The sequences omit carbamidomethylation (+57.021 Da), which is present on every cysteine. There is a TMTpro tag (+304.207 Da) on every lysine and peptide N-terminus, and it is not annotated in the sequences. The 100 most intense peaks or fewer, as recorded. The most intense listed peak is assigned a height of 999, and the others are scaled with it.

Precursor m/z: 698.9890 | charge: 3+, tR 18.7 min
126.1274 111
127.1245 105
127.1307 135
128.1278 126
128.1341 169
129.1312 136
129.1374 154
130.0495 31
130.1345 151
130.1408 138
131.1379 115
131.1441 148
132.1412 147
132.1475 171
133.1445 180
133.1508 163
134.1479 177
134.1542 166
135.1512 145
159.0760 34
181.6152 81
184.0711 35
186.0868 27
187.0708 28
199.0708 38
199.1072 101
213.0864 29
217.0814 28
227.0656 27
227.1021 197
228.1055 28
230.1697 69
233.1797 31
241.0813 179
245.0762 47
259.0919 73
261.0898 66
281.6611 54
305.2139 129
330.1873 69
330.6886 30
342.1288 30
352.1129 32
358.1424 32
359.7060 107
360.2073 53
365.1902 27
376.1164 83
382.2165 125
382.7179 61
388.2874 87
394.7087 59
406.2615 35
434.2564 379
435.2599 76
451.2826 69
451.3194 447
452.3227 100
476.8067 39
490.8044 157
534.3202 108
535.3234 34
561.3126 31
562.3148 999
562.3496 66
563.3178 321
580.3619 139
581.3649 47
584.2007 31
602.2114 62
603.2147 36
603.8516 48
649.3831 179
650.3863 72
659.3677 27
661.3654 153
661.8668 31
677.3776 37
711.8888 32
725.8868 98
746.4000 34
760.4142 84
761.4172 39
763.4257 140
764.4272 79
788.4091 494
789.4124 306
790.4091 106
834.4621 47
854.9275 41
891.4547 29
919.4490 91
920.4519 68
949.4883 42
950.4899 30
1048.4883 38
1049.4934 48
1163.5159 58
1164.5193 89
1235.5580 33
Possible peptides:
1) EQPEMEDANS(ph)EK | high
PTMs: phosphorylation on S10
Theoretical neutral mass: 2093.9474 Da
Precursor mass error: -1.0 ppm
Matched intensity: 81%
Cleavages seen: 9 of 11
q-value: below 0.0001
Protein: Serine/threonine-protein kinase PRP4 homolog (PRP4K, Q13523)
Residues whose order the peaks leave open: A8-S10
Assigned peaks: 126.1274 reporter, 127.1245 reporter, 127.1307 reporter, 128.1278 reporter, 128.1341 reporter, 129.1312 reporter, 129.1374 reporter, 130.1345 reporter, 130.1408 reporter, 131.1379 reporter, 131.1441 reporter, 132.1412 reporter, 132.1475 reporter, 133.1445 reporter, 133.1508 reporter, 134.1479 reporter, 134.1542 reporter, 135.1512 reporter, 159.0760 internal DA-CO, 186.0868 internal AN, 187.0708 internal DA, 199.1072 internal PE-CO, 217.0814 internal ED-CO, 227.0656 internal ED-H2O, 227.1021 internal PE, 228.1055 internal PE+i, 245.0762 internal ED, 261.0898 internal EM, 305.2139 intact tag, 358.1424 internal PEM, 376.1164 internal MED, 382.2165 y4-H3PO4^2, 382.7179 y4-H3PO4^2+i, 406.2615 a1, 434.2564 b1, 435.2599 b1+i, 451.3194 y1, 452.3227 y1+i, 534.3202 a2, 535.3234 a2+i, 562.3148 b2, 562.3496 y2-H2O, 563.3178 b2+i, 580.3619 y2, 581.3649 y2+i, 602.2114 internal PEMED, 603.2147 internal PEMED+i, 649.3831 y3-H3PO4, 650.3863 y3-H3PO4+i, 659.3677 b3, 760.4142 a4, 761.4172 a4+i, 763.4257 y4-H3PO4, 764.4272 y4-H3PO4+i, 788.4091 b4, 789.4124 b4+i, 790.4091 b4+2i, 834.4621 y5-H3PO4, 891.4547 a5, 919.4490 b5, 920.4519 b5+i, 949.4883 y6-H3PO4, 950.4899 y6-H3PO4+i, 1048.4883 b6, 1049.4934 b6+i, 1163.5159 b7

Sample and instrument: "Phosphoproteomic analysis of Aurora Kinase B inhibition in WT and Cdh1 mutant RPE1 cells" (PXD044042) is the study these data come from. The sample was prepared from Homo sapiens. Recorded for this sample: strain: RPE1; material: cells; tmt mix: wild type and Cdh1 mutant, barasertib and untreated. The protein sample was treated with trypsin for digestion. Fragment spectra were generated by HCD and measured on Orbitrap Eclipse.